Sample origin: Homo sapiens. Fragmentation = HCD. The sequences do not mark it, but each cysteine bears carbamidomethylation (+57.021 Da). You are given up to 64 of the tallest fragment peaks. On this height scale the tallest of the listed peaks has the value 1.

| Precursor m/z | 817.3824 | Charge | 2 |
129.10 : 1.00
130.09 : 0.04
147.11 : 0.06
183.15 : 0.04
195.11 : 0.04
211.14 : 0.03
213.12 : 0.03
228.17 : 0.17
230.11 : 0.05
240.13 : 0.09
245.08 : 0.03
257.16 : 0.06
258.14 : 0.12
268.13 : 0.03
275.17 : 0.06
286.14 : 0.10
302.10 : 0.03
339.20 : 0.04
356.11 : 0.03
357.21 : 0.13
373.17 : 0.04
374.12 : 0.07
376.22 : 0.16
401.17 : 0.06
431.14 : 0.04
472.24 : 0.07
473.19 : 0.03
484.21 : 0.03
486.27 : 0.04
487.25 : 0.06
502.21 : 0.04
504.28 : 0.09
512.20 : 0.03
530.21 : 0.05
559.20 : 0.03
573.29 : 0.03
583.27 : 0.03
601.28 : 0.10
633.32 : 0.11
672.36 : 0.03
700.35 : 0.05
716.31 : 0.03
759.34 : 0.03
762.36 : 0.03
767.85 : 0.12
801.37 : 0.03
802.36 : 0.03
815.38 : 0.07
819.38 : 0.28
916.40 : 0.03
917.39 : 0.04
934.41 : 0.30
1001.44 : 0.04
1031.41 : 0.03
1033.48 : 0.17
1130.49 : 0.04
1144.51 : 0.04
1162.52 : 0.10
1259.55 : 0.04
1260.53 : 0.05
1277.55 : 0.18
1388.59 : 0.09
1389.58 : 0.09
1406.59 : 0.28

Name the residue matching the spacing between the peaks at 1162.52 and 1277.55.
gap=115.03; residue=aspartate (D); residue mass=115.03

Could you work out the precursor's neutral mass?
1632.750 Da, i.e. (m/z − 1.00728) × 2.

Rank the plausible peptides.
VKEDEVDGEEQTQK, probability 0.99

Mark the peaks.
* 129.10 = y1-H2O
* 934.41 = y8
* 1406.59 = y12
* 819.38 = y7
* 1277.55 = y11
* 228.17 = b2
* 1033.48 = y9
* 376.22 = y3
* 357.21 = b3
* 258.14 = y2-NH3
* 767.85 = y13^2+
* 633.32 = y5
* 1162.52 = y10
* 601.28 = b5
* 504.28 = y4
* 1389.58 = y12-H2O isotope
* 1388.59 = y12-H2O
* 472.24 = b4
* 815.38 = b7
* 374.12 = int(EDE)
* 147.11 = y1
* 275.17 = y2
* 487.25 = y4-NH3
* 257.16 = y2-H2O
* 401.17 = int(EVDG)
* 1260.53 = y11-NH3
* 700.35 = b6
* 230.11 = int(QT)
* 130.09 = y1-NH3
* 373.17 = int(KED)
* 502.21 = int(KEDE)
* 486.27 = y4-H2O
* 339.20 = b3-H2O
* 431.14 = int(DGEE)
* 1130.49 = b10
* 1259.55 = y11-H2O
* 1001.44 = b9
* 917.39 = y8-NH3
* 1144.51 = y10-H2O
* 573.29 = a5
* 245.08 = int(ED)
* 356.11 = int(EDE-H2O)
* 759.34 = y13-NH3^2+
* 916.40 = y8-H2O
* 583.27 = b5-H2O
* 762.36 = y6
* 672.36 = a6
* 802.36 = y7-NH3
* 302.10 = int(DGE)
* 473.19 = int(EDEV)
* 211.14 = b2-NH3
* 801.37 = y7-H2O

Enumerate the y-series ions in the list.
y1, y2, y3, y4, y5, y6, y7, y8, y9, y10, y11, y12 and y13.

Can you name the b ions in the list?
b2, b3, b4, b5, b6, b7, b9 and b10.

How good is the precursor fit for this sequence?
Computed m/z 817.3812, giving +1.5 ppm error.

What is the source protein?
Craniofacial development protein 1 (CFDP1, Q9UEE9), residues 34 to 47.